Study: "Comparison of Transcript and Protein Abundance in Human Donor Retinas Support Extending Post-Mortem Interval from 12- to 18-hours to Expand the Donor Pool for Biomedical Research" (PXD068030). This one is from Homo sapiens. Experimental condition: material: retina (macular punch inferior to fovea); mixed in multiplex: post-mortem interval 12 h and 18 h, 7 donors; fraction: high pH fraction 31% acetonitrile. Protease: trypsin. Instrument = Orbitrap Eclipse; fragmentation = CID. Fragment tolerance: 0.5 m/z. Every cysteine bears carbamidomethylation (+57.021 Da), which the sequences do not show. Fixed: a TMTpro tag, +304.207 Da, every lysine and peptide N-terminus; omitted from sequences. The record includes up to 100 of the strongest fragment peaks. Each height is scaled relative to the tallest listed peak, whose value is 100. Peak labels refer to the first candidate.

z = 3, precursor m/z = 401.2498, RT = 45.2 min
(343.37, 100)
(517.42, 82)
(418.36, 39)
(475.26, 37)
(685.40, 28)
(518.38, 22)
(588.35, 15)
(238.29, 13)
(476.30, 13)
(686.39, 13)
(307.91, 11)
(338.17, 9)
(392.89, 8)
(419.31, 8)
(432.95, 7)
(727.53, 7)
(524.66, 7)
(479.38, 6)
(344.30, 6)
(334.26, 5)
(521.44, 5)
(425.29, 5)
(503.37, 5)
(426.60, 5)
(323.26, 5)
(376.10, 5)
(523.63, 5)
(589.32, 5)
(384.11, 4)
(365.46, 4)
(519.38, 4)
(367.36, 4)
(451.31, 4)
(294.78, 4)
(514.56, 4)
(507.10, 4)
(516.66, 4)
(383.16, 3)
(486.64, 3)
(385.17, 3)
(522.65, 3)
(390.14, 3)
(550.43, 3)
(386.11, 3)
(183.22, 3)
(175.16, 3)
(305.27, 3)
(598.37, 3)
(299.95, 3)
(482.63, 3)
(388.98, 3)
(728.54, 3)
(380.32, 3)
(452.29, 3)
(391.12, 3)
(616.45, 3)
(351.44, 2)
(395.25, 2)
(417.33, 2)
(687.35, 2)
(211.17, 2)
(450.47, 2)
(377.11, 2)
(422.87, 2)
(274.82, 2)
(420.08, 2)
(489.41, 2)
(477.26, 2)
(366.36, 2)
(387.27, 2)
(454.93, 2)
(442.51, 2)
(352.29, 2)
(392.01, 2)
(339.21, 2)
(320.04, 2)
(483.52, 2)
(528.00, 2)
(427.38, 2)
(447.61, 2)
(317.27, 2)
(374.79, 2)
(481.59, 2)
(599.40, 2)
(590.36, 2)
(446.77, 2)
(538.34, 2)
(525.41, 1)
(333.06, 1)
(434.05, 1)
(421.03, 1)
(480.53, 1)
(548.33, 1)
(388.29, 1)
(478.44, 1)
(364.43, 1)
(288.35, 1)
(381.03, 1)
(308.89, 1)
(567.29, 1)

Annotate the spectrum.
* 175.16 = y1
* 338.17 = y2
* 475.26 = y3
* 238.29 = y3++
* 588.35 = y4
* 685.40 = y5
* 343.37 = y5++
* 392.89 = y6++
* 418.36 = b1
* 517.42 = b2
* 307.91 = b3++
* 727.53 = b4
* 489.41 = a2
* 419.31 = b1 iso1
* 476.30 = y3 iso1
* 518.38 = b2 iso1
* 589.32 = y4 iso1
* 686.39 = y5 iso1
* 728.54 = b4 iso1

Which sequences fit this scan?
* LVPLHYR [0.98]

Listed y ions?
y1, y2, y3, y4, y5 and y6.

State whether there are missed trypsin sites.
Count: 0.